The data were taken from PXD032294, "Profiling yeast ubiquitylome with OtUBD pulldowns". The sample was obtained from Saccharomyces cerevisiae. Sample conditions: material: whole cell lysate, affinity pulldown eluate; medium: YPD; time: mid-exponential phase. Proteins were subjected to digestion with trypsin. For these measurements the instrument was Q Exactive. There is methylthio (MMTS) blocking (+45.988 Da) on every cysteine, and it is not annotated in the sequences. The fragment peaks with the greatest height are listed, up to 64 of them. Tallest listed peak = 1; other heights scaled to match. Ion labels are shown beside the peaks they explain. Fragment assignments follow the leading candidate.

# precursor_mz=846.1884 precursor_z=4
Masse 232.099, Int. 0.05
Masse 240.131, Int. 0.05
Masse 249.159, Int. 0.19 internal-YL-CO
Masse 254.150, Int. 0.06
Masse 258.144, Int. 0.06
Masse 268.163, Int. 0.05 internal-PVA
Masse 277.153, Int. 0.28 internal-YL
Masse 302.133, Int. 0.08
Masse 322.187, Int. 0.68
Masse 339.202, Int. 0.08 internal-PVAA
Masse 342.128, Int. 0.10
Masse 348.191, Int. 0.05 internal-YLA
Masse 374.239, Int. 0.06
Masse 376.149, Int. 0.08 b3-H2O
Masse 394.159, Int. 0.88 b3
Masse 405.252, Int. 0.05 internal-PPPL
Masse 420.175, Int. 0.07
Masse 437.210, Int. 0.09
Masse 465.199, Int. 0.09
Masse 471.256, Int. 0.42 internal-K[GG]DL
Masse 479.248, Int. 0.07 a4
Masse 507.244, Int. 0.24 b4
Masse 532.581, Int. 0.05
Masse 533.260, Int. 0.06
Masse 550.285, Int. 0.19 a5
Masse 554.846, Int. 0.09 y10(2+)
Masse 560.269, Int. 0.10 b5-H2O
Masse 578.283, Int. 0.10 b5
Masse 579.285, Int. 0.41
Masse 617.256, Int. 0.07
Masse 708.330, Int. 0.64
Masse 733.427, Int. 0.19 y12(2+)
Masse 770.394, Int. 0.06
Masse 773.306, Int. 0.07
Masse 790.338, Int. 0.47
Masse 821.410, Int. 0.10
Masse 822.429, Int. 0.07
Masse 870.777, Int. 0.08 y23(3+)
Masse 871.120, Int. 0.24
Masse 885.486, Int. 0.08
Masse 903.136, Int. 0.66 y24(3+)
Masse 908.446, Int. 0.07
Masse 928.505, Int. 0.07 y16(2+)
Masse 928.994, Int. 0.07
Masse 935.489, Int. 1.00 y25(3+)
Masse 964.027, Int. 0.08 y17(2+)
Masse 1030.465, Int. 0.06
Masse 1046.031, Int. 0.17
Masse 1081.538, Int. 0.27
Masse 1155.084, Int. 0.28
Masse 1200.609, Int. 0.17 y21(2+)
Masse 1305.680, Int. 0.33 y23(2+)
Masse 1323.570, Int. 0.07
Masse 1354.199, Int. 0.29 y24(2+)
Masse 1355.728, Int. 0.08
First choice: TEYLAPPPLSEEQASSTDK[GG]DLQRPVAAVVR
Certainty: 35%
Neutral mass: 3380.724 Da